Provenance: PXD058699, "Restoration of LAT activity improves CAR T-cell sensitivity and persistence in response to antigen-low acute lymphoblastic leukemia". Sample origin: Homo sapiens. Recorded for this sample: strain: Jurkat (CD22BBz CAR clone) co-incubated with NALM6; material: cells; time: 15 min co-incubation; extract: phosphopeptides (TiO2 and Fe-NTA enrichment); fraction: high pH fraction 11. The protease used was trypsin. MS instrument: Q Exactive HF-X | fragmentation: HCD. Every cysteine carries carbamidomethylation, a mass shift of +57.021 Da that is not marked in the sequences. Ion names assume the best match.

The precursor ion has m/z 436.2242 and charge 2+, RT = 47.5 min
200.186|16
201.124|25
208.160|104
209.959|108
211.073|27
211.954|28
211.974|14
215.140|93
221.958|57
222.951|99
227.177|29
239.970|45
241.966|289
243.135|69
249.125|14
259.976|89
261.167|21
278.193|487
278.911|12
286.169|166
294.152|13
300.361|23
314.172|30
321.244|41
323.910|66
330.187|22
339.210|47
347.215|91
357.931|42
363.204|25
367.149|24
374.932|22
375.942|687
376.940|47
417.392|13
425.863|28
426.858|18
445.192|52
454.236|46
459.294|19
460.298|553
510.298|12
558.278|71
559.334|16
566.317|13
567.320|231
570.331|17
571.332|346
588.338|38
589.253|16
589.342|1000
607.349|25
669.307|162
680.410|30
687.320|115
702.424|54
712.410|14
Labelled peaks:
| m/z | ion |
|---|---|
| 589.342 | y5-H3PO4 |
| 460.298 | y4-H3PO4 |
| 278.193 | y2 |
| 669.307 | y5-H2O |
| 687.320 | y5 |
| 215.140 | int. LE-CO |
| 347.215 | y3-H3PO4 |
| 558.278 | y4 |
| 243.135 | int. LE |
| 702.424 | y6-H3PO4 |
| 445.192 | y3 |
| 314.172 | b3 |
| 261.167 | y2-NH3 |
Possible identities: {"ALEIS(+79.97)PR(+6.02)": "99%"}
Chemical formula: C28[13C]6H61N10O14P
Calculated mass: 870.4308 Da
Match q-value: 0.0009
From protein: Structure-specific endonuclease subunit SLX4 (SLX4, Q8IY92)
Residues: 1181-1187
Residues the ladder does not order: A1-L2, P6-R7